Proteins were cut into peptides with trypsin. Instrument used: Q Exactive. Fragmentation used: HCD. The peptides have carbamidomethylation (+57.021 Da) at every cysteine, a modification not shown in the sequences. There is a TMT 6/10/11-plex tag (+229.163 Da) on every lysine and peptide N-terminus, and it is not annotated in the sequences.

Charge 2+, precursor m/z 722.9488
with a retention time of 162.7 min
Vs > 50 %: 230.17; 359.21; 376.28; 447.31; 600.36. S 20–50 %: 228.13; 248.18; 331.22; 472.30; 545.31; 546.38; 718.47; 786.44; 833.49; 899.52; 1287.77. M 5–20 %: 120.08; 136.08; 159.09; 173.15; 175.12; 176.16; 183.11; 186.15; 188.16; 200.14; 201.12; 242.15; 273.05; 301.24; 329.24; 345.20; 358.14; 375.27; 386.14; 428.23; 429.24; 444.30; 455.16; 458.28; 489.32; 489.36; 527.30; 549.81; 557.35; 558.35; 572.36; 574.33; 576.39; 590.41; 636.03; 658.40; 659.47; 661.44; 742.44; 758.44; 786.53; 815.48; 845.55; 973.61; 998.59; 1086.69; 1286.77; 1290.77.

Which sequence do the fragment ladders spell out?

Given a precursor m/z of 722.9488 and a charge of 2+, the neutral mass equals 1443.883 Da.

Beginning at water plus a proton (19.018), read the y ions from the C-terminus:
y1 376.28: +357.26 = K(+229.16)
y2 447.31: +71.03 = A
y3 546.38: +99.07 = V
y4 659.47: +113.09 = L/I
y5 845.55: +186.08 = W
y6 973.61: +128.06 = Q
y7 1086.69: +113.08 = L/I
The last y ion falls 358.20 short of MH+, which corresponds to E with the terminal +229.16

b ions: N-terminus first, starting mass one proton (1.007):
b1 359.21: +358.20 = E with the terminal +229.16
b2 472.30: +113.09 = L/I
b3 600.36: +128.06 = Q
b4 786.44: +186.08 = W
b5 899.52: +113.08 = L/I
b6 998.59: +99.07 = V
Spacing between the final b ion and MH+ minus water: 428.29 = a gap that may be A + K(+229.16) (this step gives no order)

The sequence assigned to this spectrum is ELQWLVAK, and its computed mass is 1443.886 Da. Telling L from I takes more than these masses.

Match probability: 0.99
Ion assignments: {"159.09": "W immonium", "230.17": "tag ion", "242.15": "internal LQ", "331.22": "a1", "359.21": "b1", "376.28": "y1", "428.23": "internal LQW", "444.30": "a2", "447.31": "y2", "472.30": "b2", "527.30": "internal QWLV", "546.38": "y3", "572.36": "a3", "600.36": "b3", "659.47": "y4", "758.44": "a4", "786.44": "b4", "845.55": "y5", "899.52": "b5", "973.61": "y6", "998.59": "b6", "1086.69": "y7"}